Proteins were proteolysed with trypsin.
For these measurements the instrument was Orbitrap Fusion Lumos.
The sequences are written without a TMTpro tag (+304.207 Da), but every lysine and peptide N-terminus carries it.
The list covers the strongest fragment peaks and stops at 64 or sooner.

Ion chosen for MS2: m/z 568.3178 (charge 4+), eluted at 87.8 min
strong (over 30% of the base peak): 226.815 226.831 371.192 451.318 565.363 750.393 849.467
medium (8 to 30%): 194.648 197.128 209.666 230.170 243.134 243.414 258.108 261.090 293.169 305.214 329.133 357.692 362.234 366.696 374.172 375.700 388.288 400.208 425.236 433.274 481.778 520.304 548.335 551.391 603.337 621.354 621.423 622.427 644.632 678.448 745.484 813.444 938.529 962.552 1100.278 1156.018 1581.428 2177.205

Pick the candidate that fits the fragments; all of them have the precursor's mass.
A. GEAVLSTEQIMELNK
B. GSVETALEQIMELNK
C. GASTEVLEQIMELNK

The answer is GASTEVLEQIMELNK, option C.

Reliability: very strong
Assigned peaks: 243.134 [int LE], 258.108 [int EQ], 261.090 [int ME], 305.214 [tag ion], 362.234 [b1+], 371.192 [int LEQ], 374.172 [int IME], 433.274 [b2+], 451.318 [y1+], 520.304 [b3+], 548.335 [y2-NH3+], 565.363 [y2+], 603.337 [b4-H2O+], 621.354 [b4+], 678.448 [y3+], 750.393 [b5+], 849.467 [b6+], 938.529 [y5+], 962.552 [b7+]